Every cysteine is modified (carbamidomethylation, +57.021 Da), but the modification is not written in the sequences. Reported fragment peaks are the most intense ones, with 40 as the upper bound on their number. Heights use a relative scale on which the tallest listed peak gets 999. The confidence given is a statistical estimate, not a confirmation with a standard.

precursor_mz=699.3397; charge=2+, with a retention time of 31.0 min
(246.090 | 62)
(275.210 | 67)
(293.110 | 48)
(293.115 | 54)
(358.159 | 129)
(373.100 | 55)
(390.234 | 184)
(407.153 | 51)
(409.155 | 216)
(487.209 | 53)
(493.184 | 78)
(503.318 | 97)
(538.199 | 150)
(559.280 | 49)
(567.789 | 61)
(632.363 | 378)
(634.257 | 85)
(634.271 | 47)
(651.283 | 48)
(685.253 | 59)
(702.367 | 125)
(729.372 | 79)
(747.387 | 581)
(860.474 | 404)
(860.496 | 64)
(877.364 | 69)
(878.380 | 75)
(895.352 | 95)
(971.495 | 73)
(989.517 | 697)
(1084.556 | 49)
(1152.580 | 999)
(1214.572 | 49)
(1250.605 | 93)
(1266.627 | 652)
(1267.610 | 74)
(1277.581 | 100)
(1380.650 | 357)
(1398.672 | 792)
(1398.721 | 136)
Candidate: MNYQ(deam)LDEIDKK (prob. 99%)
Mods: deamidation on Q4; Chemical formula: C60H96N14O22S; Error: +7.4 ppm; Cleavages seen: 9 of 10; Protein's organism: Chryseobacterium nematophagum
What each peak is: 275.210 = y2 +KK, 390.234 = y3 +D, 503.318 = y4 +I, 632.363 = y5 +E, 747.387 = y6 +D, 860.474 = y7 +L, 989.517 = y8 +Q(deam), 1152.580 = y9 +Y, 1266.627 = y10 +N, 246.090 = b2 +MN, 409.155 = b3 +Y, 538.199 = b4 +Q(deam), 651.283 = b5 +L, 895.352 = b7 +DE, 729.372 = y6-H2O, 971.495 = y8-H2O, 567.789 = y9-H2O++, 634.257 = b5-NH3, 293.115 = int YQ(deam), 358.159 = int Q(deam)LD

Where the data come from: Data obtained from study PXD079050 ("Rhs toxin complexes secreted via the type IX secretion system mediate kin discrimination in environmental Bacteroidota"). Source organism: Chryseobacterium nematophagum. Recorded for this sample: material: culture supernatant (secreted proteins); genotype: wild type; time: overnight culture; extract: TCA precipitation. Digested with trypsin. Instrument = timsTOF HT.